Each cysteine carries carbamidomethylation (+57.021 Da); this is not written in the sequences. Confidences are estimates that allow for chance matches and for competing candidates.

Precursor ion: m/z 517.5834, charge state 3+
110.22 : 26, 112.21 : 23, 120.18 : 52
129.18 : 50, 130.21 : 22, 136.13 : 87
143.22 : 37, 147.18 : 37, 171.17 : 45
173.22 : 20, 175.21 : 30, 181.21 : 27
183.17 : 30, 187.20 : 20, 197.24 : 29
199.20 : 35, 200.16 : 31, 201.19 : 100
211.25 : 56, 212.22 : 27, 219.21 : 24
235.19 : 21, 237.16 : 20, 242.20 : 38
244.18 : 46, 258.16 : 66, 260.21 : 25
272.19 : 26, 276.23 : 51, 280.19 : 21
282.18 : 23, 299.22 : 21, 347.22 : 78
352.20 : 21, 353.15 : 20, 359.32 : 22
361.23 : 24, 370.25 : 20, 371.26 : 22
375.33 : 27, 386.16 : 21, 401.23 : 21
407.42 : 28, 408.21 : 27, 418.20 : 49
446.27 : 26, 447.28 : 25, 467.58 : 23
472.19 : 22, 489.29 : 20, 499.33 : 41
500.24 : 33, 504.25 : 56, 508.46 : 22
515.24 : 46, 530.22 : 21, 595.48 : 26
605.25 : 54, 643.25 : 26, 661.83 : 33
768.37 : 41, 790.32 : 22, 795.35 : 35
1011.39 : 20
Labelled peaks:
201.19 → a(2)
258.16 → y(4)++
418.20 → y(3)
515.24 → y(4)
795.35 → b(7)
661.83 → y(11)++
175.21 → y(1)
181.21 → y(2)++
643.25 → y(5)
110.22 → imm(H)
361.23 → y(2)
472.19 → b(4)
401.23 → y(3)-NH3
Best hit: DLDQGEHLQPGWR
Conf.: 99%
Competing matches: -
Modifications: none; Chemical formula: C67H99N21O22; Theoretical neutral mass: 1549.7274 Da; Precursor error: +0.7 ppm; Backbone bonds with an ion: 8 of 12; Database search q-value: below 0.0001; Residues whose order the peaks leave open: D1-L2, D3-Q4, G5-H7

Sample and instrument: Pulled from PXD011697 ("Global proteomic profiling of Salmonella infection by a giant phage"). The sample under study is from Salmonella phage SPN3US. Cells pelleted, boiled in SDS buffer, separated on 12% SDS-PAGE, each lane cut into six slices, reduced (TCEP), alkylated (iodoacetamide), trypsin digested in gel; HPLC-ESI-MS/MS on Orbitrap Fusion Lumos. Recorded for this sample: material: cells; medium: M9CA medium with glucose. The protease here was trypsin. MS/MS acquired on Orbitrap Fusion Lumos. Expect fragment mass errors of up to 0.5 m/z.